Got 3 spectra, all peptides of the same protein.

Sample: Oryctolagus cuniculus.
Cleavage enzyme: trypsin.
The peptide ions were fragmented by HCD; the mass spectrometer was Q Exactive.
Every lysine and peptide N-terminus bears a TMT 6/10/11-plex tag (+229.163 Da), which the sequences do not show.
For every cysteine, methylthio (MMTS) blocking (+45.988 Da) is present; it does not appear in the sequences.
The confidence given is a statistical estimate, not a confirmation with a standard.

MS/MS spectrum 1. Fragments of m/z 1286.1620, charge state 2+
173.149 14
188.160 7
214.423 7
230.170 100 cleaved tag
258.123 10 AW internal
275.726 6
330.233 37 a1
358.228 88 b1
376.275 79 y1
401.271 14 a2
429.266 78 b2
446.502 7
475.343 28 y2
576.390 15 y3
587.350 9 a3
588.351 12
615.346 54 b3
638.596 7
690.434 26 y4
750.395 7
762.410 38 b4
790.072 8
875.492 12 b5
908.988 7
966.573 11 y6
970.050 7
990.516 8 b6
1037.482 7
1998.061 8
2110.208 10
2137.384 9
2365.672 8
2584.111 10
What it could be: {"QAWFIDNEEQDYINTVK": 0.99}

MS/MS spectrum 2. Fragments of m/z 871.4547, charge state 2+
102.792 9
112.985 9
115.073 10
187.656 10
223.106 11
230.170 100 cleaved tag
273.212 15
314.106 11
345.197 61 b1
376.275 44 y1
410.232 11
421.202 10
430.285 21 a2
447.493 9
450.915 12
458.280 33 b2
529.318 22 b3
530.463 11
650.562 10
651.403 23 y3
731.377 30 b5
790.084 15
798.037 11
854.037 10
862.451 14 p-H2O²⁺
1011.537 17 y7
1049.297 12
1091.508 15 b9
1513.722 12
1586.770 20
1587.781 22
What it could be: {"DIASDTSGDFQK": 0.99}

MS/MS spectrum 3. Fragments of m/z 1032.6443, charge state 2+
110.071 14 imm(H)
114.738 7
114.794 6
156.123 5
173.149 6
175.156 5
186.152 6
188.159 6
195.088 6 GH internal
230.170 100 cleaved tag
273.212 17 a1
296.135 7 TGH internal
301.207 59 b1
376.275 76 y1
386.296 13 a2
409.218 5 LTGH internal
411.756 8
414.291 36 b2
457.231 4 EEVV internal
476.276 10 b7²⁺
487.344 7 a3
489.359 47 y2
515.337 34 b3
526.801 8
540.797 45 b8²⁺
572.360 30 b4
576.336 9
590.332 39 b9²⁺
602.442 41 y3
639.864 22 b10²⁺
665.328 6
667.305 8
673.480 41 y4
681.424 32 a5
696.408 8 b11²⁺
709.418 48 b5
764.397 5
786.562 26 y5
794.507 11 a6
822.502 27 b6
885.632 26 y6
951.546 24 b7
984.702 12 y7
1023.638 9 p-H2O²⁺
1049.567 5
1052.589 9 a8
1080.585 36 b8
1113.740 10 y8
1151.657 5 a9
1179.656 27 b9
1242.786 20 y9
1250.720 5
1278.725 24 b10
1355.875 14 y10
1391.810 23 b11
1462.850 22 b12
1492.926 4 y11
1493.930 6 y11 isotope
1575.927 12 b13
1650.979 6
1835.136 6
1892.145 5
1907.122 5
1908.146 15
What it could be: {"ALTGHLEEVVLALLK": 0.99}

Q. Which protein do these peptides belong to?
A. Annexin A1 (ANXA1, P51662).

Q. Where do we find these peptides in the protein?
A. QAWFIDNEEQDYINTVK (10-26), ALTGHLEEVVLALLK (99-113), DIASDTSGDFQK (167-178).

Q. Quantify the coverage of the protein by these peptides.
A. 13% of the sequence (44 out of 346 residues).